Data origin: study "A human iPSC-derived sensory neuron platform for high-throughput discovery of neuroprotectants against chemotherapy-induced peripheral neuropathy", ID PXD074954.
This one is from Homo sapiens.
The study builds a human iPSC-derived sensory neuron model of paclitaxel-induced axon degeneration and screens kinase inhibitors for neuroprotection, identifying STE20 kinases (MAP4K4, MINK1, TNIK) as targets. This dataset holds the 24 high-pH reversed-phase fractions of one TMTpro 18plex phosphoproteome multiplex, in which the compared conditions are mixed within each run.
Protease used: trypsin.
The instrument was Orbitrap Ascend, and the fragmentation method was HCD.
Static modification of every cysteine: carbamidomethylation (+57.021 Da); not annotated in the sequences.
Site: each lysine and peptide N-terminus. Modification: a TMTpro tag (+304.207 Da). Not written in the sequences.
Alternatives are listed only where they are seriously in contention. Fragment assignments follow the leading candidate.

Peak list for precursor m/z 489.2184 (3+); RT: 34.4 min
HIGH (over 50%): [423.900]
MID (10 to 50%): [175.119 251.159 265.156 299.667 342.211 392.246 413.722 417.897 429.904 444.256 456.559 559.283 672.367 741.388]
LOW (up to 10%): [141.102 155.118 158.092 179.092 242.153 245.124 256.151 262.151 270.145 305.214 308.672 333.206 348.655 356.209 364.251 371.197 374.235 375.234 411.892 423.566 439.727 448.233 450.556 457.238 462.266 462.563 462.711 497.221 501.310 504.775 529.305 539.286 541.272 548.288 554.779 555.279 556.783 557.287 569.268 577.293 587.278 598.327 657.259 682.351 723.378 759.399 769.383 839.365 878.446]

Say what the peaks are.
y1 +R = 175.119; y2 +S = 262.151; y3 +L = 375.234; y5 +DS[+79.9663] = 657.259; b1 +S = 392.246; b2 +H = 529.305; b2++ = 265.156; b3++ +S[+79.9663] = 348.655; b5++ +LD = 462.711; y1-NH3 = 158.092; y2-NH3 = 245.124; y4-H3PO4 = 444.256; y5-H3PO4 = 559.283; y6-H3PO4 = 672.367; y7-H3PO4 = 839.365; b2-H2O++ = 256.151; b3-H3PO4 = 598.327; b3-H3PO4++ = 299.667; b4-H3PO4++ = 356.209; b5-H3PO4++ = 413.722; b6-H3PO4++ = 497.221; a1 = 364.251; a2 = 501.310; prec-H3PO4+++ = 456.559; cleaved tag = 305.214

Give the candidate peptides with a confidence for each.
SHS[+79.9663]LDS[+79.9663]LSR (fairly high, 90%); alternatively S[+79.9663]HSLDS[+79.9663]LSR (very low, 10%)
Too few site-determining ions to place the modification firmly.

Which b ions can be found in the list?
b1, b2, b3 and b5.